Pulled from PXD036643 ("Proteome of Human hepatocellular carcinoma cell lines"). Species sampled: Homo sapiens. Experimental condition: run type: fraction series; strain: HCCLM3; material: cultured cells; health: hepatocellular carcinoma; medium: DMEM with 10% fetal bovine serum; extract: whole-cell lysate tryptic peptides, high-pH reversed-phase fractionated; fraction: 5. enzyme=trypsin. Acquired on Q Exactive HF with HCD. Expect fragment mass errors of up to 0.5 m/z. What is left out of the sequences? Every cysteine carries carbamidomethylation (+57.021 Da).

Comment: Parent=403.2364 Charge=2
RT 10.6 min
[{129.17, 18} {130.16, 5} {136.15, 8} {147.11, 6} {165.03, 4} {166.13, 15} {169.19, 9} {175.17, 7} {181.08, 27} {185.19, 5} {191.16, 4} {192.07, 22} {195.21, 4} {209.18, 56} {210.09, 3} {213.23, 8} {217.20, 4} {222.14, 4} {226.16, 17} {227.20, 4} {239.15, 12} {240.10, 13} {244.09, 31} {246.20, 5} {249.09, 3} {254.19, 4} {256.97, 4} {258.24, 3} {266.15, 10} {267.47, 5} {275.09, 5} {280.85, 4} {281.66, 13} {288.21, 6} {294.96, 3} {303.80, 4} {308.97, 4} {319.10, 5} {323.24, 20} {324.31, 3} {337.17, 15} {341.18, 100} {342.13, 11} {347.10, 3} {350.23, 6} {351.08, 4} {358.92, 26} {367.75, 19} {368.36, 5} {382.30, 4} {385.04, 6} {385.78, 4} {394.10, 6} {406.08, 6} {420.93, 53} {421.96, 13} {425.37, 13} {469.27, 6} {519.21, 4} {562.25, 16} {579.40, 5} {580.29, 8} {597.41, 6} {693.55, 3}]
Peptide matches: {"AHQKPPK": 0.99}
Monoisotopic mass: 804.4606 Da | Error: -2.9 ppm | Backbone bonds with an ion: 6 of 6 | Protein match: ATP-dependent 6-phosphofructokinase, liver type (PFKL, P17858) | Protein positions: 389-395 | Protein's organism: Homo sapiens | Order not shown by the fragments: none
Assignments: y1 147.11; y2 244.09; y3 341.18; y4 469.27; y5 597.41; y6^2 367.75; b2 209.18; b3 337.17; b5 562.25; b5^2 281.66; y1-H2O 129.17; y2-H2O 226.16; y3-H2O 323.24; y5-NH3 580.29; b2-H2O 191.16; b2-NH3 192.07; b3-H2O 319.10; a2 181.08